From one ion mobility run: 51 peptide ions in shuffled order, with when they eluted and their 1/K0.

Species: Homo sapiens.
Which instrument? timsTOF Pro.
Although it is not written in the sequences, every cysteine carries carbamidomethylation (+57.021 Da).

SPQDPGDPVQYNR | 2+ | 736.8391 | 32.3 min | 0.989
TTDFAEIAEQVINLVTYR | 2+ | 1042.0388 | 113.5 min | 1.187
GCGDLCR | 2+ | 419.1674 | 9.3 min | 0.765
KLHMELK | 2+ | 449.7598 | 15.0 min | 0.833
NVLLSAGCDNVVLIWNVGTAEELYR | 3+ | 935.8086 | 102.8 min | 1.028
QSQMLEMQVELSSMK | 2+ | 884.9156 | 68.5 min | 1.136
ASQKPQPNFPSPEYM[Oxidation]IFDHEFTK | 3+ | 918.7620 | 64.2 min | 1.016
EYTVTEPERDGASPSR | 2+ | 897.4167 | 29.0 min | 1.093
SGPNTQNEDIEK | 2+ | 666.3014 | 19.6 min | 0.958
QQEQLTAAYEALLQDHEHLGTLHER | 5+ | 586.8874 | 65.1 min | 0.843
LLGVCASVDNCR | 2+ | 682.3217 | 44.7 min | 0.977
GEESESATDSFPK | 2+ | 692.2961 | 31.3 min | 0.957
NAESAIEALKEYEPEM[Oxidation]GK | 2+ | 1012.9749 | 59.0 min | 1.238
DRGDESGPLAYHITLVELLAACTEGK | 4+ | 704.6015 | 93.1 min | 0.973
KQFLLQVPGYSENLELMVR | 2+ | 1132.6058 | 83.6 min | 1.270
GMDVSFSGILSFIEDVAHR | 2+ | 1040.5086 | 110.4 min | 1.323
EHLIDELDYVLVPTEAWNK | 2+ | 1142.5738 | 93.7 min | 1.269
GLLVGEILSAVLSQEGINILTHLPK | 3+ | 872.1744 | 114.4 min | 1.135
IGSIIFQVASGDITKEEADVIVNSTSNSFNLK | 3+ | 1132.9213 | 101.0 min | 1.313
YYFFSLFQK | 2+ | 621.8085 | 87.6 min | 0.946
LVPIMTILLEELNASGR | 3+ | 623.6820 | 111.0 min | 0.940
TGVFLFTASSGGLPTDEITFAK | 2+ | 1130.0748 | 94.9 min | 1.287
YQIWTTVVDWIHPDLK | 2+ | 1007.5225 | 97.8 min | 1.239
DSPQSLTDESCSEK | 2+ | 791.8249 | 28.8 min | 1.045
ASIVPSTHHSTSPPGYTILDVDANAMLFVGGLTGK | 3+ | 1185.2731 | 98.3 min | 1.202
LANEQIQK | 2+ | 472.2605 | 17.8 min | 0.816
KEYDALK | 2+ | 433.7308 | 11.1 min | 0.812
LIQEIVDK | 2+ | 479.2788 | 40.5 min | 0.818
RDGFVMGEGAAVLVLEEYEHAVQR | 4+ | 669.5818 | 92.9 min | 0.940
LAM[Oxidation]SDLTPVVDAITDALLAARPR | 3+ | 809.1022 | 108.0 min | 1.017
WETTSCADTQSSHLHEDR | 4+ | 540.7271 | 26.5 min | 0.850
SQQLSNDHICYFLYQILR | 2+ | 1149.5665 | 91.1 min | 1.262
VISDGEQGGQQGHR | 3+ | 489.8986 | 9.5 min | 0.818
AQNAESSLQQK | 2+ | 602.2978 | 15.4 min | 0.923
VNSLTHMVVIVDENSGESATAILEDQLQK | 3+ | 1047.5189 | 89.0 min | 1.089
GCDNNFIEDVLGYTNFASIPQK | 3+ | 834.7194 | 103.5 min | 1.035
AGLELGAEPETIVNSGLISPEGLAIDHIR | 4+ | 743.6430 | 94.0 min | 1.007
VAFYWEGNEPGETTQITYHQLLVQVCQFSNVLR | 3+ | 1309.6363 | 104.9 min | 1.214
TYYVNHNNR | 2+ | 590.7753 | 6.9 min | 0.897
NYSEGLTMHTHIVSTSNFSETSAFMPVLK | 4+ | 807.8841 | 75.4 min | 1.037
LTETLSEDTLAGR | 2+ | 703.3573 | 47.1 min | 0.997
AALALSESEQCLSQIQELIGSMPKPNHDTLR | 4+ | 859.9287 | 93.8 min | 1.032
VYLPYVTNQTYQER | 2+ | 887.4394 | 58.9 min | 1.112
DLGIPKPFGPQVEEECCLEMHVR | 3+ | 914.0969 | 71.4 min | 1.064
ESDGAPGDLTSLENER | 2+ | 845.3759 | 49.3 min | 1.074
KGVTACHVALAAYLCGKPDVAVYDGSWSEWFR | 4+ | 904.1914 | 85.2 min | 1.149
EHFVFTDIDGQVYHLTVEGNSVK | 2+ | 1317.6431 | 74.1 min | 1.346
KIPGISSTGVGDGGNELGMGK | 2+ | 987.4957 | 51.1 min | 1.149
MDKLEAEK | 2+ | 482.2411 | 12.4 min | 0.836
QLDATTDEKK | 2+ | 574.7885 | 5.1 min | 0.902
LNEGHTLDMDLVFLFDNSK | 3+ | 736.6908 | 92.6 min | 1.006